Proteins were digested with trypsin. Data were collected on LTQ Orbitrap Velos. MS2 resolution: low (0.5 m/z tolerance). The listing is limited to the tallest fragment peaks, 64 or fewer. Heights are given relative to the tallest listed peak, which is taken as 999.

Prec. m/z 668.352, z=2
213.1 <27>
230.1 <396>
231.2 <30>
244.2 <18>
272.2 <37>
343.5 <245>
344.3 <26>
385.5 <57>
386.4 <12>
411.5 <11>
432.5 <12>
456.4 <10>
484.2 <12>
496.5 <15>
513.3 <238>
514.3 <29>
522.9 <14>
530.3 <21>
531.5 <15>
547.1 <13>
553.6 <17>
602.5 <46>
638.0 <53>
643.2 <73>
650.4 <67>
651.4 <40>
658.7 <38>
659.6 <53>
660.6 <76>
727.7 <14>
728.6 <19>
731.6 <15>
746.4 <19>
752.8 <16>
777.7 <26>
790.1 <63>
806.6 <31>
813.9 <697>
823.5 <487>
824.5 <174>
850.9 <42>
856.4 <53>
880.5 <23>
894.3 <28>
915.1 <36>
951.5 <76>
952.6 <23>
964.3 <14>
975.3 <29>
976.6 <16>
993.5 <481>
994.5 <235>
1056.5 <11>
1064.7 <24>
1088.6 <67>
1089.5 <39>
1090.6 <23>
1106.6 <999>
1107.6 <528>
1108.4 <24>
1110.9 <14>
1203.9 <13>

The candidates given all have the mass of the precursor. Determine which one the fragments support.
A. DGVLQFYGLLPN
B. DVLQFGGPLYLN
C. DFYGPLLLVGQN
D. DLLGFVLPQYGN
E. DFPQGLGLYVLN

A, sequence DGVLQFYGLLPN. Ion matches (b and y): 14 for A, 6 for B, 4 for C, 4 for D and 4 for E.

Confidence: secure
Explained peaks:
b10 1106.6
b10 isotope 1107.6
y7 823.5
b9 993.5
y2 230.1
y3 343.5
b5 or y5 513.3
b9 isotope 994.5
y7 isotope 824.5
y8 951.5
b10-H2O 1088.6
b10-H2O isotope 1089.5
b3 272.2
y2-NH3 213.1
y9 1064.7
b8 880.5
y8 isotope 952.6